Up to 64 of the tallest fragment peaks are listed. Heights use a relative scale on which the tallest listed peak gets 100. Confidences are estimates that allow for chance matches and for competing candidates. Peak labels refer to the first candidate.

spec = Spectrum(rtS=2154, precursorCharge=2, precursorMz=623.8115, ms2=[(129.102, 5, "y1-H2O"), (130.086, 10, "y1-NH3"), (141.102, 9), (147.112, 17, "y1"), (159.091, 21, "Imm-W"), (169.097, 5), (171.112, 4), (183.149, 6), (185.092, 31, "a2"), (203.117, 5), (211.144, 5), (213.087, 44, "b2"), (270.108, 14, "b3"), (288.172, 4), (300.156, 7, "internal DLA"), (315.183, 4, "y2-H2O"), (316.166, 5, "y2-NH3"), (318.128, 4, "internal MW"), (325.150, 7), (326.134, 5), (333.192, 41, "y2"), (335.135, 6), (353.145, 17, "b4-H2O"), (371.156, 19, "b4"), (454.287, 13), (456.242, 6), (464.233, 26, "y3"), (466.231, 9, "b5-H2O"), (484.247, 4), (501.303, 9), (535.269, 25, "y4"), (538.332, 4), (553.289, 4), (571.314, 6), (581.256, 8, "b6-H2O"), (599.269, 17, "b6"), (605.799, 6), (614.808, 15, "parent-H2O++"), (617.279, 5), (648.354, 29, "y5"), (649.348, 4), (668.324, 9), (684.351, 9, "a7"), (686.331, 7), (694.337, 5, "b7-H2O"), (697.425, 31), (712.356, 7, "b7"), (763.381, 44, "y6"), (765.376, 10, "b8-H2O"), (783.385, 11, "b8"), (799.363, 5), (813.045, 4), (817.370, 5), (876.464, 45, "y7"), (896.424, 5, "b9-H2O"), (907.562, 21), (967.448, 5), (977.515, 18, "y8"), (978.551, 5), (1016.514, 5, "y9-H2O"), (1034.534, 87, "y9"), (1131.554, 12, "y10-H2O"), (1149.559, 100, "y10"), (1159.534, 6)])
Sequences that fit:
1) PDGTIDLAMWK (prob. 99%)
Modifications: none; Calculated mass: 1245.6064 Da; Error: +1.7 ppm; Matched intensity: 77%; Bond coverage: 10 of 10; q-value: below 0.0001; From protein: Phage tail sheath protein (FEAC_28460, A0A0D8FR14); Organism: Ferrimicrobium acidiphilum; Order not fixed by the main ion series: none

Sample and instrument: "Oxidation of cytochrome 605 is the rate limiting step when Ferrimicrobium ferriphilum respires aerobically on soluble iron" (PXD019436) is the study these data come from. Species sampled: Ferrimicrobium acidiphilum DSM 19497. Conditions of this sample: strain: DSM 19497; material: cells. Digestion protease: trypsin. The fragmentation method was HCD, and the measurements were made on Orbitrap Fusion.